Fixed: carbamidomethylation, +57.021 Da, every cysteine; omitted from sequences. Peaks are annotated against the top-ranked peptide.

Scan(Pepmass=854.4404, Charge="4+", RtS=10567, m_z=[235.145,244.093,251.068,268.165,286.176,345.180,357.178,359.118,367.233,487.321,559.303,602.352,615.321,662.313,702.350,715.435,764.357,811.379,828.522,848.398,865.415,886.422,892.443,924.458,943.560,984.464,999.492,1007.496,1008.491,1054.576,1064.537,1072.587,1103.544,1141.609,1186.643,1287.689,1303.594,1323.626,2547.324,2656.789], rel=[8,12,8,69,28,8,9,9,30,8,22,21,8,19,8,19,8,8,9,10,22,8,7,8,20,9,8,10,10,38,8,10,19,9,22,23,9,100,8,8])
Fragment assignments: 487.321 (y4); 602.352 (y5 +D); 715.435 (y6 +L); 828.522 (y7 +L); 943.560 (y8 +D); 1072.587 (y9 +E); 1186.643 (y10 +N); 1287.689 (y11 +T); 345.180 (b3 +KTD); 892.443 (b15^2+); 1007.496 (b17^2+ +TE); 1054.576 (y9-H2O); 357.178 (internal LDQ)
Peptide call: KTDKPRQEDKDDLDVTELTNEDLLDQLVK as its M+1 isotope, probability 0.90
Modified residues: none | Calculated mass: 3412.7209 Da | Matched intensity: 30% | Backbone bonds with an ion: 11 of 28 | Order not shown by the fragments: K1-D3, K4-V15, T16-E17, Q26-K29

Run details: The sample originates from Homo sapiens. The sample: material: colon mucosa biopsy; clinical group: rheumatoid arthritis, gastrointestinal healthy; method: label-free LC-MS/MS, Q Exactive Plus, positive DDA. For digestion, trypsin was used. Fragmentation by HCD.